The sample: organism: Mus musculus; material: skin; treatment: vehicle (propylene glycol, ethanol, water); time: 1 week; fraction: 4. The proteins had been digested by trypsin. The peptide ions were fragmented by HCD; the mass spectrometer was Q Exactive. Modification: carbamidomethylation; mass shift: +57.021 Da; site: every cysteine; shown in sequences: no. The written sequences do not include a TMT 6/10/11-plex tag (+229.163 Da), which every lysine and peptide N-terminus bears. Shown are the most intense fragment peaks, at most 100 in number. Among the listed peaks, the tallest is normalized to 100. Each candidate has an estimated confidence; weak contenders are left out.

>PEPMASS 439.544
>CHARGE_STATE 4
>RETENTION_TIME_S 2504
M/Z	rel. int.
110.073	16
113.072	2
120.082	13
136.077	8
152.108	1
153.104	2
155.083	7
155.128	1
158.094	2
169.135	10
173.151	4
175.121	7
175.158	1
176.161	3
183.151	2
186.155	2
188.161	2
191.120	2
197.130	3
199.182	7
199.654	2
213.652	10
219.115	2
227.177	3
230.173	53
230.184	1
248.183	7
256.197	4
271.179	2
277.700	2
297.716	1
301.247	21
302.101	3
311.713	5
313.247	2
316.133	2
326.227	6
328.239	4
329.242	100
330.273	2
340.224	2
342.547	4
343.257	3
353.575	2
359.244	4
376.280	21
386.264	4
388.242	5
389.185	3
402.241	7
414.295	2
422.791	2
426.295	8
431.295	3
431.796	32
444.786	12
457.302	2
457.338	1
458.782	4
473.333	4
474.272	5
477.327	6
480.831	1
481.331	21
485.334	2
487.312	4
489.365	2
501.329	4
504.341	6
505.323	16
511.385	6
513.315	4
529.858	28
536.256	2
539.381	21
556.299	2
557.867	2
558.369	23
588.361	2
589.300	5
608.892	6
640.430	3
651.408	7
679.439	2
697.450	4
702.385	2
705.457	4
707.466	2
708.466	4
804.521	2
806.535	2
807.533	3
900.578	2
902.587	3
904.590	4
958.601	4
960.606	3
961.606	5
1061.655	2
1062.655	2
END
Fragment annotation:
mz,ion
376.280,y1 +K
505.323,y2 +E
431.796,y3 2+ +K
481.331,y4 2+ +V
529.858,y5 2+ +P
353.575,y5 3+
558.369,y6 2+ +G
608.892,y7 2+ +T
329.242,b1 +V
426.295,b2 +P
539.381,b3 +L
640.430,b4 +T
697.450,b5 +G
487.312,y2-H2O
422.791,y3-H2O 2+
679.439,b5-H2O
301.247,a1
511.385,a3
155.083,internal GP
169.135,internal PV-CO
197.130,internal PV
457.338,internal VK
230.173,tag ion
Interpretation: VPLTGPVKEK
Confidence: almost certain
Theoretical neutral mass: 1754.1274 Da | Bonds covered: 9 of 9 | From protein: Sarcoplasmic/endoplasmic reticulum calcium ATPase 1 (Atp2a1, Q8R429) | Order not fixed by the main ion series: none